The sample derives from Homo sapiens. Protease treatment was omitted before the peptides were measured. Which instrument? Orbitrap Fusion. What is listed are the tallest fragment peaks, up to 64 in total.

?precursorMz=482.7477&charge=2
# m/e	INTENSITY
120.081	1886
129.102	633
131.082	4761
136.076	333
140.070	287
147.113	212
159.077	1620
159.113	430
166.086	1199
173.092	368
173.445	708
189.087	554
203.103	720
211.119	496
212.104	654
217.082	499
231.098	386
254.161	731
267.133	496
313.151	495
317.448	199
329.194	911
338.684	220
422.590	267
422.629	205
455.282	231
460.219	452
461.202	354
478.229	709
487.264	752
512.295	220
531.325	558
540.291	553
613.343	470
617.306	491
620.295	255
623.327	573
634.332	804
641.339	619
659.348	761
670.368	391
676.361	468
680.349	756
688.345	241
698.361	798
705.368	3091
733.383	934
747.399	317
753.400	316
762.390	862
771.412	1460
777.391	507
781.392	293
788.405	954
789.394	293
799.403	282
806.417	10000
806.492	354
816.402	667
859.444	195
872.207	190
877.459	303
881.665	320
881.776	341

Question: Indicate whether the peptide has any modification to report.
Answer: No.

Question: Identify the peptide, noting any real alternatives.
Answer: SATARPNTF (confidence 0.99)

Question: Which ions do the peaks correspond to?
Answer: 806.417 y7, 131.082 a2, 705.368 y6, 120.081 Imm-F, 159.077 b2, 771.412 a8, 166.086 y1, 788.405 y7-H2O, 329.194 internal TAR, 634.332 y5, 698.361 b7, 680.349 b7-H2O, 487.264 b5, 254.161 internal RP, 478.229 y4, 212.104 internal PN, 267.133 y2, 313.151 b4-H2O, 617.306 y5-NH3, 460.219 y4-H2O, 670.368 a7, 173.092 internal AT, 461.202 y4-NH3, 877.459 y8, 781.392 b8-H2O, 789.394 y7-NH3, 799.403 b8, 688.345 y6-NH3, 859.444 y8-H2O

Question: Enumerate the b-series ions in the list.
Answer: b2, b5, b7 and b8.

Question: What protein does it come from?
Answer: Eukaryotic translation initiation factor 4 gamma 3 (EIF4G3, O43432), residues 1143 to 1151.

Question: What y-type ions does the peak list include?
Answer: y1, y2, y4, y5, y6, y7 and y8.

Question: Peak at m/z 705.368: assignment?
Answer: The ion observed at m/z 705.368 is y6. It represents the last 6 residues (ARPNTF), charge 1+.